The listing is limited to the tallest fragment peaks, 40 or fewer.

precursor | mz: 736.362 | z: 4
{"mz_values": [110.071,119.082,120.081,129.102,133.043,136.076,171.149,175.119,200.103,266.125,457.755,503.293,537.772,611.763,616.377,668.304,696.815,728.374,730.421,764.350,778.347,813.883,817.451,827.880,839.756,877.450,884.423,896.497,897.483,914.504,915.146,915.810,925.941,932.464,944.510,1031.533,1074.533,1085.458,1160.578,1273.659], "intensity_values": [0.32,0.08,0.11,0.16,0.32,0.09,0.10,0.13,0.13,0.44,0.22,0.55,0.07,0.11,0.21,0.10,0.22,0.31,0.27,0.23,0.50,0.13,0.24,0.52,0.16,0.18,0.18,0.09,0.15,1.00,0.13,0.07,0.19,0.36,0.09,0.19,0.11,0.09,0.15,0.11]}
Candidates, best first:
- AGHPFM(+15.99)WNQHLGYVLTC(+57.02)PSNLGTGLR	99%
Modified residues: oxidation on M6 and carbamidomethylation on C17; Elemental formula: C131H196N38O36S2; Theoretical neutral mass: 2941.4116 Da; Intensity explained: 71%; Backbone bonds with an ion: 15 of 25; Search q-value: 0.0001; Protein match: Creatine kinase M-type (CKM, P06732); Position in protein: 267-292; Protein's organism: Homo sapiens; Residues whose order the peaks leave open: A1-H3, P4-Q9, G22-L25
Peak identities: {"110.071": "imm H", "120.081": "imm F", "133.043": "imm C(cam)", "136.076": "imm Y", "175.119": "y1", "266.125": "b3", "457.755": "y9^2", "503.293": "y5", "537.772": "y10^2", "611.763": "b10^2", "616.377": "y6", "668.304": "b11^2", "696.815": "b12^2", "730.421": "y7", "778.347": "b13^2", "817.451": "y8", "827.880": "b14^2", "884.423": "b15^2", "896.497": "y9-H2O", "897.483": "y9-NH3", "914.504": "y9", "925.941": "b16-H2O^2", "1074.533": "y10", "1085.458": "b9"}

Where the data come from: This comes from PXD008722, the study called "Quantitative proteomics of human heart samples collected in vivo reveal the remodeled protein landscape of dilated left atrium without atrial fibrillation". Material from Homo sapiens was analysed. Recorded for this sample: material: right atrium biopsy; clinical group: mitral valve regurgitation; fraction: 6. enzyme=trypsin. For these measurements the instrument was Q Exactive and fragmentation was done by HCD.